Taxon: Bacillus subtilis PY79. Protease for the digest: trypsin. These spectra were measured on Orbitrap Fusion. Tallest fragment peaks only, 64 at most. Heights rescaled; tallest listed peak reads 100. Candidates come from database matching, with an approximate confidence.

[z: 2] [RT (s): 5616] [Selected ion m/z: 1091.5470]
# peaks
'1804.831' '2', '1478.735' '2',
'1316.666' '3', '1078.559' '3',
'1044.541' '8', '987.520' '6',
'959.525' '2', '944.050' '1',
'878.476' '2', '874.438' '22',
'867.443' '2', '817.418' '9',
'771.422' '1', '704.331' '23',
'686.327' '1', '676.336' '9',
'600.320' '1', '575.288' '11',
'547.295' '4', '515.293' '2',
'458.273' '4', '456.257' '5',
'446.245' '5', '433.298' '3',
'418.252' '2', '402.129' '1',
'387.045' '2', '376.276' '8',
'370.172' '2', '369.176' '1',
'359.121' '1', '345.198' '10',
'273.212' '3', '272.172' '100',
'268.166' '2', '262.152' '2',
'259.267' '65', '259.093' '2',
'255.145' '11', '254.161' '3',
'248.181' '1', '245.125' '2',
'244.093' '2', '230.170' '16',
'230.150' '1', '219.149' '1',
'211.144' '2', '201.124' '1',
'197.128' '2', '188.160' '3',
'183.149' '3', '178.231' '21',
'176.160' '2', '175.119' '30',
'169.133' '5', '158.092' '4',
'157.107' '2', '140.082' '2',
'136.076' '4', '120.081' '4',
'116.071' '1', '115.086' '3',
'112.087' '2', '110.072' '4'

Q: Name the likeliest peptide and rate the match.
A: (tmt)-DTEELGIGVGDFVSFDPR
Chance of being right: 99%

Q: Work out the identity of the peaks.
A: y2 272.17, y1 175.12, b4 704.33, b6 874.44, whole tag 230.17, b3 575.29, y2-NH3 255.15, b1 345.20, a4 676.34, b5 817.42, b8 1044.54, b7 987.52, b2 446.25, y1-NH3 158.09, a3 547.30, imm F 120.08, y2-H2O 254.16, a7 959.53, a2 418.25, imm R-NH3 112.09, y3-NH3 370.17, y1-H2O 157.11, EE internal 259.09, y7 867.44, b4-H2O 686.33

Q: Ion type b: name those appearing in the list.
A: b1, b2, b3, b4, b5, b6, b7 and b8.

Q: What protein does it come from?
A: Putative aminopeptidase YhfE (yhfE, O07603), residues 153 to 170.

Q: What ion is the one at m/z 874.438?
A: m/z 874.438 is due to b6, that is, the first 6 residues (DTEELG), charge 1+.